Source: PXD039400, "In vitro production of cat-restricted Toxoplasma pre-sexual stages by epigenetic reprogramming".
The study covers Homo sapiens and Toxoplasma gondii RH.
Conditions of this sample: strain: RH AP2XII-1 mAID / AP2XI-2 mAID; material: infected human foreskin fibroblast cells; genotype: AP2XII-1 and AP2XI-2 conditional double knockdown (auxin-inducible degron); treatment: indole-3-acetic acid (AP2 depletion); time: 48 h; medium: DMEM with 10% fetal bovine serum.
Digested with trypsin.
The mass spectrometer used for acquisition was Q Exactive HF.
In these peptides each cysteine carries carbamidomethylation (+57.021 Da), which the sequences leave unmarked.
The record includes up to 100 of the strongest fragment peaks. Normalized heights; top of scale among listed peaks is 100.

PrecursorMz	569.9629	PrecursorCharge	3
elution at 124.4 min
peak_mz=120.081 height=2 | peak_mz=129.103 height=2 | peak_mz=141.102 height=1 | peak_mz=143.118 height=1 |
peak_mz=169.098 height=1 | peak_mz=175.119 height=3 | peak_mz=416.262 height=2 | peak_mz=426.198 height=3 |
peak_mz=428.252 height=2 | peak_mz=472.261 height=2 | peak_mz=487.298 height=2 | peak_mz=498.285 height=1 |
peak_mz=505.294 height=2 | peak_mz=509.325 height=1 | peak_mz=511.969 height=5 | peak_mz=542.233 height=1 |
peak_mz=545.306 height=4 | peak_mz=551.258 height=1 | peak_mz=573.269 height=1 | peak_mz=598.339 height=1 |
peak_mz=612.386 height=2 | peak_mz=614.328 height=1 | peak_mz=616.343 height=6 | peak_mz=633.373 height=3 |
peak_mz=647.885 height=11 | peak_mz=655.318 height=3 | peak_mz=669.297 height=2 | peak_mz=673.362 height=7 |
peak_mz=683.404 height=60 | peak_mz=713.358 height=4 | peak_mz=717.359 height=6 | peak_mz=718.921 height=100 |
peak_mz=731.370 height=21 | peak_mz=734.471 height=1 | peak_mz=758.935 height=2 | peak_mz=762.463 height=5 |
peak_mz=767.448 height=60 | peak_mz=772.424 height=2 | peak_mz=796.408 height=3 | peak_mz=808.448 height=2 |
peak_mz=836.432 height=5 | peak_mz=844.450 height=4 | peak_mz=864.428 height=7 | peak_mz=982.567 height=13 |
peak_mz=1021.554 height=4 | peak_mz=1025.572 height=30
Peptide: KYPVGGDFLDEQLAR
Estimated confidence: confident, 99%
Modifications: none
Monoisotopic mass: 1706.8628 Da
Mass error: +2.4 ppm
Matched intensity: 16%
Bond coverage: 7 of 14
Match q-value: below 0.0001
Organism: Toxoplasma gondii
Observed mass: 1706.867 Da
Interpreted peaks: immonium F at 120.08, y1 at 175.12, y4 at 487.30, b5 at 545.31, y5 at 616.34, y6-H2O at 713.36, b7 at 717.36, y6 at 731.37, a8 at 836.43, y7 at 844.45, b8 at 864.43